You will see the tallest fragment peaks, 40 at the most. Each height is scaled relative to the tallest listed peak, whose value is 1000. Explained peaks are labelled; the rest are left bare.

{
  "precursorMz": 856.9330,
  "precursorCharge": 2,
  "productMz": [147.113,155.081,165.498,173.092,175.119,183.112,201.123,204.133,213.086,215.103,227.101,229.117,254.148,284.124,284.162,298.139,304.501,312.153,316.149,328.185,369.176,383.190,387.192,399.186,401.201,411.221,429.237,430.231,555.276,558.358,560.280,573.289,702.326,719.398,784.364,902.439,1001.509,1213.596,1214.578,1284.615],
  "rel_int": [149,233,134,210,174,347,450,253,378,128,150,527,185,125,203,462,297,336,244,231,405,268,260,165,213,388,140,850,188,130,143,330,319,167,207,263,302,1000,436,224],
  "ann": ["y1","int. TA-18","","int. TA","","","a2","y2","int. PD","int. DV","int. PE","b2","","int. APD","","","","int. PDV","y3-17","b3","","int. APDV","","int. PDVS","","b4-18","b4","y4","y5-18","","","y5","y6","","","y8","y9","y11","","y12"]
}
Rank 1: IDVTAPDVSIEE(+14.02)PEGK
Confidence: high
Formula: C74H121N17O29; Calculated mass: 1711.8516 Da; Precursor mass error: -0.1 ppm; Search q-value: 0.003; Protein match: Neuroblast differentiation-associated protein AHNAK (AHNAK, Q09666); Residues: 785-800; Protein's organism: Homo sapiens; Measured neutral mass: 1711.851 Da; Residues whose order the peaks leave open: I1-D2, P6-D7, S9-I10, P13-E14

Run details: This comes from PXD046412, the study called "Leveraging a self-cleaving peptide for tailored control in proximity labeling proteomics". Material from Homo sapiens was analysed. Digested with trypsin. MS used: Q Exactive HF. Fragment peaks have been charge-reduced to 1+ wherever their charge could be determined.